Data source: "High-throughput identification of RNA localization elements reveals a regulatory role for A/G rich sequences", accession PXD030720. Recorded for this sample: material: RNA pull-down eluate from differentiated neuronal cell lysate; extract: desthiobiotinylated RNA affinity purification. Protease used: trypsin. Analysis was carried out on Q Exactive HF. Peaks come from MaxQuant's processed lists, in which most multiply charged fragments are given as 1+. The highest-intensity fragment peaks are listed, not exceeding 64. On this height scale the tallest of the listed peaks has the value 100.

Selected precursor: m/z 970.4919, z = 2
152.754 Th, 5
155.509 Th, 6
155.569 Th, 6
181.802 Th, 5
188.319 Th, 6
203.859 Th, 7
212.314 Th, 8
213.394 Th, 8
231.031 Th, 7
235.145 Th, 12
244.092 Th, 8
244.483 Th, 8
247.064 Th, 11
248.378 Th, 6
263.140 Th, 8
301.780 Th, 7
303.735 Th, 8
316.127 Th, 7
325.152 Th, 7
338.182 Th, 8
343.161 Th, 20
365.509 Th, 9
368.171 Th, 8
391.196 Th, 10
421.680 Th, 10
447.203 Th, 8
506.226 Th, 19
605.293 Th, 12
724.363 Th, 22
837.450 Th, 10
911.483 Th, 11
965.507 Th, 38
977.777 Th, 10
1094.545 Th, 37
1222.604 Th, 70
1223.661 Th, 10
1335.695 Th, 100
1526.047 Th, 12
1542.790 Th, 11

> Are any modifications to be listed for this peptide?
None to report.

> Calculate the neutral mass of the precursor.
Computed: 1938.969 Da. Method: (m/z − 1.00728) × 2.

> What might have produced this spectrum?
{"YVQDVLQEQLAESVYR": "99%"}

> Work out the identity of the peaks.
235.145,a2
244.092,internal QD
263.140,b2
338.182,y2
343.161,internal VQD
391.196,b3
506.226,b4
605.293,b5
724.363,y6
837.450,y7
965.507,y8
1094.545,y9
1222.604,y10
1335.695,y11

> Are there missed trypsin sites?
No missed cleavages.

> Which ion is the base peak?
The annotation at m/z 1335.695 is y11, which stands for the last 11 residues (LQEQLAESVYR), charge 1+.

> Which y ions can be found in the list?
y2, y6, y7, y8, y9, y10 and y11.